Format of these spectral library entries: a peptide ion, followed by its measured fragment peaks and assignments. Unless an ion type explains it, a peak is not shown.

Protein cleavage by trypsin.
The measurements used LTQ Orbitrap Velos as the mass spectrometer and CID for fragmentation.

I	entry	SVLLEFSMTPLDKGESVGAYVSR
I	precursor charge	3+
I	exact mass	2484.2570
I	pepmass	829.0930
        mass  intensity %          ion
     361.217            6          y3+
     524.282           24          y4+
     595.320           18          y5+
     634.332            5      y6-H2O+
     652.341          100          y6+
     730.384            6    y14-H2O++
     730.884           11    y14-NH3++
     739.394            9        y14++
     751.409            8          y7+
     789.913            9        y15++
     815.416           18    b15-H2O++
     838.440            8          y8+
     855.428            4        y16++
     858.927           13    b16-H2O++
     859.423           18    b16-NH3++
     867.933           17        b16++
     898.941            4        y17++
     907.472            4          b8+
     908.464           54    b17-H2O++
     917.471            9        b17++
     917.968           15   b17++ iso1
     936.978            7    b18-H2O++
     937.485           11    b18-NH3++
     945.981           11        b18++
     972.491           10        y18++
     981.504           11        b19++
     982.001           17   b19++ iso1
     990.488            4      b9-H2O+
    1008.499            6          b9+
    1037.018            4        y19++
    1063.030            9        b20++
    1103.563            4    b21-H2O++
    1112.570           10        b21++
    1156.096            7        b22++
    1156.590           11   b22++ iso1
END
How sure: 0.99